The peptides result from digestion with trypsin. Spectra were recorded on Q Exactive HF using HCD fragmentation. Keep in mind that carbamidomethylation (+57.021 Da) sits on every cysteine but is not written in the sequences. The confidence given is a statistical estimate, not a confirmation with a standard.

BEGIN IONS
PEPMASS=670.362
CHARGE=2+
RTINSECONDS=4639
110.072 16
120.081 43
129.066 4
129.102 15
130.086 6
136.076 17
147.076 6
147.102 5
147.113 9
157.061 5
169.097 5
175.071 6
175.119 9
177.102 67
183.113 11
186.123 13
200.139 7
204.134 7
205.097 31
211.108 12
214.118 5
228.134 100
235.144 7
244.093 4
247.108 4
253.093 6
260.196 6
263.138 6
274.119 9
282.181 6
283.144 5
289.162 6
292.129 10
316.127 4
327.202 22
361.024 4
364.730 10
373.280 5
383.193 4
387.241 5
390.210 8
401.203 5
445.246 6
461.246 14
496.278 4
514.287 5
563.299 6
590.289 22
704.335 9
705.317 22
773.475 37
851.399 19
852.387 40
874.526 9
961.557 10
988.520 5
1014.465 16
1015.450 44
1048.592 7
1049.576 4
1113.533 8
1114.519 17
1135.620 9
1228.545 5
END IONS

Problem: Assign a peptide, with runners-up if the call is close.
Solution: GFSSSTPTTTLLK
Assignment confidence: 0.99

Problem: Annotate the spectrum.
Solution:
| m/z | ion |
|---|---|
| 120.081 | F immonium |
| 129.102 | y1-H2O |
| 130.086 | y1-NH3 |
| 147.113 | y1 |
| 177.102 | a2 |
| 205.097 | b2 |
| 260.196 | y2 |
| 274.119 | b3-H2O |
| 292.129 | b3 |
| 373.280 | y3 |
| 387.241 | y7++ |
| 401.203 | internal-TPTT |
| 514.287 | internal-PTTTL |
| 773.475 | y7 |
| 874.526 | y8 |
| 961.557 | y9 |
| 1048.592 | y10 |
| 1135.620 | y11 |